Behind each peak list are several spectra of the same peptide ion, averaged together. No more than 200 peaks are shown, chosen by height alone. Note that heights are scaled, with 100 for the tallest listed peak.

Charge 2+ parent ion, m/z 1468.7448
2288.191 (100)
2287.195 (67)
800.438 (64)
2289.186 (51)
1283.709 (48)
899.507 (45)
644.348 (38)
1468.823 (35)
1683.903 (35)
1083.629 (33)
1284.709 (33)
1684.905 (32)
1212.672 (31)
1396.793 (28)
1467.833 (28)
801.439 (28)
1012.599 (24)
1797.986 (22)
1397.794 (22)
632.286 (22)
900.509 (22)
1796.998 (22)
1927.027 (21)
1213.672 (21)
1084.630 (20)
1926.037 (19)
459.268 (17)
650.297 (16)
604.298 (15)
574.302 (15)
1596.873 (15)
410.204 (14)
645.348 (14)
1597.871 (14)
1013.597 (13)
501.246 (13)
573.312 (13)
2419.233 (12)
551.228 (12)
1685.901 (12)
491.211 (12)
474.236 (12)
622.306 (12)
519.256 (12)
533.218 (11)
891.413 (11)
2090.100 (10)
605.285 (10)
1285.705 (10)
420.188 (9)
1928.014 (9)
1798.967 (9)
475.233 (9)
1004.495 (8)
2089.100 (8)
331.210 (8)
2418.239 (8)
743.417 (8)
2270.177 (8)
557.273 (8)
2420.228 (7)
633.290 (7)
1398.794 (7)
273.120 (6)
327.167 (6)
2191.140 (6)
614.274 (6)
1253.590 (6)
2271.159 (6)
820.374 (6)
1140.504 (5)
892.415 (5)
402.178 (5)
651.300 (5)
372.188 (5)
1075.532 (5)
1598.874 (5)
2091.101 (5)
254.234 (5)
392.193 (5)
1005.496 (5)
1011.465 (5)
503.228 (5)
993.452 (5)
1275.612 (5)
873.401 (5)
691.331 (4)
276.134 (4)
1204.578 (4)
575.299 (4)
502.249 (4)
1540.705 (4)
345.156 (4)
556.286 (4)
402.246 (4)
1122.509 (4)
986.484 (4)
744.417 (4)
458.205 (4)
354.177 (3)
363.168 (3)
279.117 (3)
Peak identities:
331.210 y_3
402.246 y_4
459.268 y_5
573.312 y_6
644.348 y_7
743.417 y_8
800.438 y_9
899.507 y_10
1012.599 y_11
1083.629 y_12
1212.672 y_13
1283.709 y_14
1396.793 y_15
1596.873 y_17
1683.903 y_18
1796.998 y_19
1926.037 y_20
2089.100 y_21
2287.195 y_23
2418.239 y_24
372.188 b_5
519.256 b_6
650.297 b_7
1011.465 b_10
1140.504 b_11
1253.590 b_12
1540.705 b_15
556.286 y_6-17
2270.177 y_23-17
354.177 b_5-18
501.246 b_6-18
632.286 b_7-18
993.452 b_10-18
622.306 a_7
273.120 GSGA internal
276.134 GAF internal
279.117 FM internal
363.168 SGAF internal
491.211 PTYE internal
604.298 PTYEL internal
691.331 PTYELS internal
502.249 b_6-18 isotope
633.290 b_7-18 isotope
645.348 y_7 isotope
651.300 b_7 isotope
744.417 y_8 isotope
801.439 y_9 isotope
900.509 y_10 isotope
1013.597 y_11 isotope
1084.630 y_12 isotope
1213.672 y_13 isotope
1284.709 y_14 isotope
1285.705 y_14 2nd isotope
1397.794 y_15 isotope
1398.794 y_15 2nd isotope
1597.871 y_17 isotope
1598.874 y_17 2nd isotope
1684.905 y_18 isotope
1685.901 y_18 2nd isotope
1797.986 y_19 isotope
1798.967 y_19 2nd isotope
1927.027 y_20 isotope
1928.014 y_20 2nd isotope
2090.100 y_21 isotope
2091.101 y_21 2nd isotope
2271.159 y_23-17 isotope
2288.191 y_23 isotope
2289.186 y_23 2nd isotope
2419.233 y_24 isotope
2420.228 y_24 2nd isotope
Candidate: VGSGAFMPTYELSEALAEAIVGVANGAGVR
Match probability: 0.99
PTMs: none
Formula: C129H206N34O42S
Monoisotopic mass: 2935.4750 Da
Intensity explained: 82%
Backbone bonds with an ion: 21 of 29
Protein match: Thymidine phosphorylase (deoA, P07650)
Residues: 205-234
Residues the ladder does not order: V1-A5, P8-T9, E14-A15, G28-R30

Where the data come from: organism=Escherichia coli. Fragmentation: HCD.